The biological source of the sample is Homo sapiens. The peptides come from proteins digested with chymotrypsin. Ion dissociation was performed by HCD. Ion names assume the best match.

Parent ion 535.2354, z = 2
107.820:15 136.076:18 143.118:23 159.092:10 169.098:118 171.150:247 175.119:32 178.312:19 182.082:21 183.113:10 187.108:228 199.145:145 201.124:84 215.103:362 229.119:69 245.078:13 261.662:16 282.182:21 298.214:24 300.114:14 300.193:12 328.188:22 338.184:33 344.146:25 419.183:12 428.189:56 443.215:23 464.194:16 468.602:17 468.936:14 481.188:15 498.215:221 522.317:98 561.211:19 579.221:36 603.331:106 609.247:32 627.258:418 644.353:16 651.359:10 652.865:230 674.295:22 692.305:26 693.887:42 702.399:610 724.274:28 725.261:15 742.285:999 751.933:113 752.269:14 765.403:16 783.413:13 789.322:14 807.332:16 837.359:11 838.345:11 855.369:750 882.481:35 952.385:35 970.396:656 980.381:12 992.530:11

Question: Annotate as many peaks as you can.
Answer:
* 182.082 = y(1)
* 338.184 = y(2)
* 498.215 = y(3)
* 627.258 = y(4)
* 742.285 = y(5)
* 855.369 = y(6)
* 428.189 = y(6)^2
* 970.396 = y(7)
* 215.103 = b(2)
* 328.188 = b(3)
* 443.215 = b(4)
* 481.188 = y(3)-NH3
* 609.247 = y(4)-H2O
* 724.274 = y(5)-H2O
* 725.261 = y(5)-NH3
* 837.359 = y(6)-H2O
* 838.345 = y(6)-NH3
* 419.183 = y(6)-H2O^2
* 952.385 = y(7)-H2O
* 187.108 = a(2)
* 300.193 = a(3)
* 201.124 = internal-DI-CO
* 229.119 = internal-DI
* 245.078 = internal-DE
* 344.146 = internal-DID
* 561.211 = internal-DEC(cam)R
* 136.076 = imm Y

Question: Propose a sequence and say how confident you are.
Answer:
1. VDIDEC(cam)RY: 99%

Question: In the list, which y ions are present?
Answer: y1, y2, y3, y4, y5, y6 and y7.

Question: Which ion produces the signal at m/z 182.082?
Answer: Assignment for m/z 182.082: y(1), i.e. the last residue (Y), charge 1+.

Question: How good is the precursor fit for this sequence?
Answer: Referenced to the computed m/z of 535.2346, the error is +1.5 ppm.

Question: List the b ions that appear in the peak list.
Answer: b2, b3 and b4.